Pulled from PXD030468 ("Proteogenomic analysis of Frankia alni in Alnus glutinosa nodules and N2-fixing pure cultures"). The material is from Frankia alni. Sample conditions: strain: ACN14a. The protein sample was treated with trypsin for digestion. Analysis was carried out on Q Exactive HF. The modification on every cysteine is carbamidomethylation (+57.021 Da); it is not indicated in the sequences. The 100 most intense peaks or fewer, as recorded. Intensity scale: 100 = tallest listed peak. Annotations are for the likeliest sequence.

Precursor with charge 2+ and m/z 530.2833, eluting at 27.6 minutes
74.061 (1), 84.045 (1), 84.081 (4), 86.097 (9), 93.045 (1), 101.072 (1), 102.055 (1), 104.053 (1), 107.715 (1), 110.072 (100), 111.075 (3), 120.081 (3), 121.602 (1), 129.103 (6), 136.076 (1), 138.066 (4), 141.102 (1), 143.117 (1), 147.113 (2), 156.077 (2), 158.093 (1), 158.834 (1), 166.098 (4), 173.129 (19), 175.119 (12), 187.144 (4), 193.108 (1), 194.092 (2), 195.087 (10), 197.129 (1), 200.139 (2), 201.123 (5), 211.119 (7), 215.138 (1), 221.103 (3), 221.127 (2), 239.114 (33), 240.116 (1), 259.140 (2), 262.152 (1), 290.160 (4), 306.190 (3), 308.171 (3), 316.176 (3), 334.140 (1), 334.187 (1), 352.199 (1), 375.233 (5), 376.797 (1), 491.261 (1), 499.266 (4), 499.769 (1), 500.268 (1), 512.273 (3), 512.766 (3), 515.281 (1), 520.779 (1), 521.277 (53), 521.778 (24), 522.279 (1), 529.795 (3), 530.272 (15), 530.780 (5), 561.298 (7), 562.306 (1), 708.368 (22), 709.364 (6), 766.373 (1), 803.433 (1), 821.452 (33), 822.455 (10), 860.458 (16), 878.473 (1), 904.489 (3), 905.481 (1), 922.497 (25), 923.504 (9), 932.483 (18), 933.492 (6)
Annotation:
* 110.072 = Imm-H
* 521.277 = parent-H2O²⁺
* 239.114 = b2
* 821.452 = y7
* 922.497 = y8
* 521.778 = parent-H2O²⁺+i
* 708.368 = y6
* 173.129 = internal VT-CO
* 175.119 = y1
* 822.455 = y7+i
* 86.097 = Imm-L/I
* 923.504 = y8+i
* 561.298 = y5
* 211.119 = a2
* 201.123 = internal VT
* 375.233 = y3
* 499.266 = b4
* 187.144 = internal TI-CO
* 221.103 = b2-H2O
* 120.081 = Imm-F
* 111.075 = Imm-H+i
* 904.489 = y8-H2O
* 259.140 = y2-NH3
* 334.187 = b3-H2O
* 158.093 = y1-NH3
* 74.061 = Imm-T
* 352.199 = b3
* 522.279 = parent-H2O²⁺+2i
* 215.138 = internal TI
* 84.045 = Imm-E-H2O
* 240.116 = b2+i
* 905.481 = y8-NH3
* 102.055 = Imm-E
* 562.306 = y5+i
* 500.268 = b4+i
* 334.140 = internal FGE
* 197.129 = internal TI-H2O
Interpretation: HTIFGEVTR [firm]
Mods: none | Elemental formula: C47H74N14O14 | Calculated monoisotopic mass: 1058.5509 Da | Cleavages seen: 6 of 8 | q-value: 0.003 | Protein: Peptidyl-prolyl cis-trans isomerase (fkpA, Q0RB00) | Taxon: Frankia alni | Neutral mass: 1058.552 Da | Residues the ladder does not order: G5-E6, V7-T8